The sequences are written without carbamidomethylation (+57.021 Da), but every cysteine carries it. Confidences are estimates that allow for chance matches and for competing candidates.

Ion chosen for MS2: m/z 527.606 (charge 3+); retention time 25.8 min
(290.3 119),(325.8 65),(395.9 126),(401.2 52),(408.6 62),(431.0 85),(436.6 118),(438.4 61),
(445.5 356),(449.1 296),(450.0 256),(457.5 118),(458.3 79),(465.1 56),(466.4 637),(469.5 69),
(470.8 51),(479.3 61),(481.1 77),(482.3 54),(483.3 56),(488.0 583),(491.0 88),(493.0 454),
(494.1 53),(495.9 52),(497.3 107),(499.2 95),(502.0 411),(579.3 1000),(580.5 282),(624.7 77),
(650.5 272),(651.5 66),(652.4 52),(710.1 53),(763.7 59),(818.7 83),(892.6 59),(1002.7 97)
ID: M(+15.99)QKEITALAPSTM(+15.99)K
Posterior probability: 0.40
Peak assignments:
290.3 → y(5)^2
325.8 → y(6)^2
457.5 → b(8)-H2O^2
466.4 → b(8)^2
493.0 → b(9)-H2O^2
502.0 → b(9)^2
579.3 → y(5)
580.5 → y(5) 13C
650.5 → y(6)
651.5 → y(6) 13C
763.7 → y(7)
818.7 → b(7)
1002.7 → b(9)

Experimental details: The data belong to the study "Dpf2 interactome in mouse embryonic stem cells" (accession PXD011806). Species: Mus musculus. Sample conditions: strain: E14; material: embryonic stem cells; extract: formaldehyde cross-linked FLAG affinity purification eluate, all gel bands. The peptides come from proteins digested with trypsin. The spectra come from LTQ Orbitrap Velos, and fragmentation was by CID. Fragments were measured at unit resolution, so match them within 0.5 m/z.